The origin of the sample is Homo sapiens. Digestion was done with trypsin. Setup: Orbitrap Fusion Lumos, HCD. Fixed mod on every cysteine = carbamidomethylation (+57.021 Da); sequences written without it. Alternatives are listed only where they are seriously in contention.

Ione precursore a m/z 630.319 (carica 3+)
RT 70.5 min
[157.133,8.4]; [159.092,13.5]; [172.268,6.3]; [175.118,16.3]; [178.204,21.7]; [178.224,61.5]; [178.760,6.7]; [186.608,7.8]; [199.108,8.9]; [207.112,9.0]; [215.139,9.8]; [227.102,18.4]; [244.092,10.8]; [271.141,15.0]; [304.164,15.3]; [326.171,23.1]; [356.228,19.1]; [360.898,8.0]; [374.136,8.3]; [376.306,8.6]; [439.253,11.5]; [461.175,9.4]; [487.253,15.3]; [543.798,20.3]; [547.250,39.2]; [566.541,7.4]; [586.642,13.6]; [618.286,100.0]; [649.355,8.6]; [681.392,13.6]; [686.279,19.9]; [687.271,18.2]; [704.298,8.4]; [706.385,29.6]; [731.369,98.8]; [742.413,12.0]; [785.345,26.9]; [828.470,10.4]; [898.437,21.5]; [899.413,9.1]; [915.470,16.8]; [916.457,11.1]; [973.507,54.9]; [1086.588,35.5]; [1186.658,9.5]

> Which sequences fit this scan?
QDFSPEVLK[GG]LANEER
Estimated confidence: secure, 99%
Alternative assignments: none close

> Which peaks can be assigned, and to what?
* 175.118 = y1
* 199.108 = int PE-28
* 227.102 = int PE
* 244.092 = b2
* 304.164 = y2
* 326.171 = int PEV
* 356.228 = int LK[GG]
* 374.136 = b3-17
* 439.253 = int PEVL
* 461.175 = b4-17
* 487.253 = y7^2+
* 543.798 = y8^2+
* 547.250 = y4
* 618.286 = y5
* 681.392 = int PEVLK[GG]
* 686.279 = b6-18
* 687.271 = b6-17
* 704.298 = b6
* 706.385 = y11^2+
* 731.369 = y6
* 785.345 = b7-18
* 898.437 = b8-18
* 899.413 = b8-17
* 916.457 = b8
* 973.507 = y7
* 1086.588 = y8

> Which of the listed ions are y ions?
y1, y2, y4, y5, y6, y7, y8 and y11.

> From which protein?
Rab3 GTPase-activating protein non-catalytic subunit (RAB3GAP2, Q9H2M9), residues 949 to 963.

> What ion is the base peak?
Identity of m/z 618.286: y5 - the last 5 residues (ANEER), charge 1+.

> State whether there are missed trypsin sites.
The peptide contains none.